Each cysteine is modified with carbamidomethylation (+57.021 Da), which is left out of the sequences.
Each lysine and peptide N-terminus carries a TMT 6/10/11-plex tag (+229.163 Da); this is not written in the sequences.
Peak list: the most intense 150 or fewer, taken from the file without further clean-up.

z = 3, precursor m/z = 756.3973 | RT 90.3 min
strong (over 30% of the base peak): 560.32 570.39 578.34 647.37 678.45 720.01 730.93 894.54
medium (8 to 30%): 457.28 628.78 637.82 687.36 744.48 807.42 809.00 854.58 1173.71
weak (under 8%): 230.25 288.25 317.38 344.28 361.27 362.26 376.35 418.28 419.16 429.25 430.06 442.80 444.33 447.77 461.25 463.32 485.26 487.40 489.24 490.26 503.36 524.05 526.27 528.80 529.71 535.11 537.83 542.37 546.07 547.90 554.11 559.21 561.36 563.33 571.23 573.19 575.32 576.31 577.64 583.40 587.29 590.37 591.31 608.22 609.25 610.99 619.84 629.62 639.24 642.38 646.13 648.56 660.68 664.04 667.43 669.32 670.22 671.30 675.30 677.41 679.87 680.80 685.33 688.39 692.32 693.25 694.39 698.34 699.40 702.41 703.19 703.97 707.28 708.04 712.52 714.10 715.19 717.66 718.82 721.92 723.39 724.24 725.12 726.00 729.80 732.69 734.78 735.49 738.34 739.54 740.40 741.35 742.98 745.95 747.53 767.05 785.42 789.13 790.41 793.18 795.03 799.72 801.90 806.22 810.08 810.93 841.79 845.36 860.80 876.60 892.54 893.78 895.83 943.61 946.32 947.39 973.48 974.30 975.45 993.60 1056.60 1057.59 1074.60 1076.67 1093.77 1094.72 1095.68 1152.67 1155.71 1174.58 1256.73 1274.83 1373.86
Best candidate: SPAWSSGATVTVSCSPSK
Probability correct: 99%
Also possible: none in contention
Chemical formula: C92[13C]8H161N23[15N]2O32S | Monoisotopic mass: 2266.1669 Da | Mass error: +1.4 ppm | Matched intensity: 55% | Bonds covered: 12 of 17 | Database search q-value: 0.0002 | Source protein: Pregnancy-associated plasma protein A (PAPYR_7678, A0ABQ8UCF1) | Precursor neutral mass: 2266.170 Da | Stretches of unproven order: P2-W4, S5-A8
Marked peaks: y1 +K at 376.35, y2 +S at 463.32, y3 +P at 560.32, y4 +S at 647.37, y5 +C at 807.42, y6 +S at 894.54, y7 +V at 993.60, y8 +T at 1094.72, b1 +S at 317.38, b4 +PAW at 671.30, b8 at 973.48, b9 +T at 1074.60, b9^2+ at 537.83, b10 +V at 1173.71, b10^2+ at 587.29, b11^2+ +T at 637.82, b12 +V at 1373.86, b12^2+ at 687.36, b13^2+ +S at 730.93, b15^2+ +CS at 854.58, y3-H2O at 542.37, b10-H2O^2+ at 578.34, b11-H2O^2+ at 628.78, b12-H2O^2+ at 678.45, a3 at 457.28, y3 iso1 at 561.36, y4 iso1 at 648.56, b8 iso1 at 974.30, y8 iso1 at 1095.68, b10 iso1 at 1174.58

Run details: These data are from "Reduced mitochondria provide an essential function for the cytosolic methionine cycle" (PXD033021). Biological source: Paratrimastix pyriformis. The sample: material: cells; tmt channels: differential centrifugation subcellular fractions (LOPIT). The digest was prepared with trypsin. Mass spectrometer: Orbitrap Fusion. Fragmentation method: CID. Expect fragment mass errors of up to 0.5 m/z.